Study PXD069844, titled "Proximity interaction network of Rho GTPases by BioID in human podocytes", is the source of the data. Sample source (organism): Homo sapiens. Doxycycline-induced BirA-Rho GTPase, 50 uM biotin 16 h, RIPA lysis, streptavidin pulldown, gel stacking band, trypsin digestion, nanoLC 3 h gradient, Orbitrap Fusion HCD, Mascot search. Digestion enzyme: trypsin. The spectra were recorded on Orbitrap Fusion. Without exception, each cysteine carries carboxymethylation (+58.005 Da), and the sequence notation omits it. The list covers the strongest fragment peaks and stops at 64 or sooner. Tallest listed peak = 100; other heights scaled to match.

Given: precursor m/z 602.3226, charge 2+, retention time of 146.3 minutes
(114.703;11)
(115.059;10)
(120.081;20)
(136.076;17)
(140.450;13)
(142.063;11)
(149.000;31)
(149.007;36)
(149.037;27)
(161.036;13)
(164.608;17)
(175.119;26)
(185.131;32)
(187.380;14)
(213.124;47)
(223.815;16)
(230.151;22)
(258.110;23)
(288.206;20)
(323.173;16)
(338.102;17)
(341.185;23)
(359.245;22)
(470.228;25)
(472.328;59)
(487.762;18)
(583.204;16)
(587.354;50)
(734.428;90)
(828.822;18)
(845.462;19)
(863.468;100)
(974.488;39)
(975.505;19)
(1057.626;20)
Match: (+27.99)-ALQEFDLALR 0.90
Chemical formula: C54H86N14O17; Mass error: +0.9 ppm; Source protein: Probable ATP-dependent RNA helicase DDX27 (DDX27, Q96GQ7); Location: 636-645; Protein's organism: Homo sapiens
Peak assignments:
F immonium	120.081
y1+	175.119
a2+	185.131
b2+	213.124
int. QE	258.110
y2+	288.206
b3-H2O+	323.173
b3+	341.185
y3+	359.245
b4+	470.228
y4+	472.328
y8-NH3++	487.762
y5+	587.354
y6+	734.428
y7-H2O+	845.462
y7+	863.468
y8-NH3+	974.488